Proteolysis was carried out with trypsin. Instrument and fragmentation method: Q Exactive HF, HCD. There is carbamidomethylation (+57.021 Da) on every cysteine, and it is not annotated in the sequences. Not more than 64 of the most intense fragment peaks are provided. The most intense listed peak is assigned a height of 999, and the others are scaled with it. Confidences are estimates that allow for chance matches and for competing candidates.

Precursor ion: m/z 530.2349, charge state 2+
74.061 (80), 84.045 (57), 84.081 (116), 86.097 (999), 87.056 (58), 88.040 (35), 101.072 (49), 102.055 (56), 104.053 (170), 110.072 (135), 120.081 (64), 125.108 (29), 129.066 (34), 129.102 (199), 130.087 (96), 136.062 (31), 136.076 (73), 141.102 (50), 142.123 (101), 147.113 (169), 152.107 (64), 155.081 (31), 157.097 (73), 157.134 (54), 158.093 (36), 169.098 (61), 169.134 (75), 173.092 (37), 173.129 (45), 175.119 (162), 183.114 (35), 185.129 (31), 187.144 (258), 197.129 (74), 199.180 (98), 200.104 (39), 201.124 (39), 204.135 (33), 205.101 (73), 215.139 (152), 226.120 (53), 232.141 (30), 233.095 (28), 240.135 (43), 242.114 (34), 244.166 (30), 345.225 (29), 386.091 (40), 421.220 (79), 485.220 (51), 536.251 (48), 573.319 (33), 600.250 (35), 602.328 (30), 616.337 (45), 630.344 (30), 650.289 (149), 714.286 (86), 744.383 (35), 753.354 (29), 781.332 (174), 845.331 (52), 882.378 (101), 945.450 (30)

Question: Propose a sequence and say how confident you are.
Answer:
1. LTMNDYM[Oxidation]R (confidence 0.99)

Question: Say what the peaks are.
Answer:
175.119: y1
485.220: y3
600.250: y4
714.286: y5
845.331: y6
215.139: b2
158.093: y1-NH3
421.220: y3-CH4SO
536.251: y4-CH4SO
650.289: y5-CH4SO
781.332: y6-CH4SO
882.378: y7-CH4SO
197.129: b2-H2O
187.144: a2
74.061: immonium T
86.097: immonium L/I
87.056: immonium N
88.040: immonium D
104.053: immonium M
136.076: immonium Y

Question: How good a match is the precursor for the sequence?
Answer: Compared with the calculated m/z (530.2335), the error amounts to +2.6 ppm.

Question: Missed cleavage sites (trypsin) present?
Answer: Zero missed sites.

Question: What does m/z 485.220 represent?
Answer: The signal at m/z 485.220 corresponds to y3, namely the last 3 residues (YMR), charge 1+.